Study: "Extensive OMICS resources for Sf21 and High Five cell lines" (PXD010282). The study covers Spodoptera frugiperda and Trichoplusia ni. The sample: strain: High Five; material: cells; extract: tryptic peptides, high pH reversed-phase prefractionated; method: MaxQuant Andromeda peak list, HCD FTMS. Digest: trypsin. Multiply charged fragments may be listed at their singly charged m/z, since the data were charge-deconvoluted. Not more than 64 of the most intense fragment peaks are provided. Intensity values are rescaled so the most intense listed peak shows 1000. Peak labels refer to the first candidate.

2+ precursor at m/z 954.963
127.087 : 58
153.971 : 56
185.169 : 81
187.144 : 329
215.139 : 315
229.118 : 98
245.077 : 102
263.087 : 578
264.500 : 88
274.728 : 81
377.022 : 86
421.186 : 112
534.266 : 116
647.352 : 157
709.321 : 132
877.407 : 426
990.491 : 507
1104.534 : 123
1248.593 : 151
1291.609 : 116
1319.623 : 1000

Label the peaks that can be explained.
y2 at 263.09 | b4 at 421.19 | b5 at 534.27 | b6 at 647.35 | b8 at 877.41 | b9 at 990.49 | b10 at 1104.53 | b12 at 1248.59 | b13 at 1319.62 | y2-H2O at 245.08 | int LT-CO at 187.14 | int LT at 215.14 | int DL at 229.12

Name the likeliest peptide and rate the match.
APHDLIN[Deamidated]DINSGALTIDE
P(correct): 0.95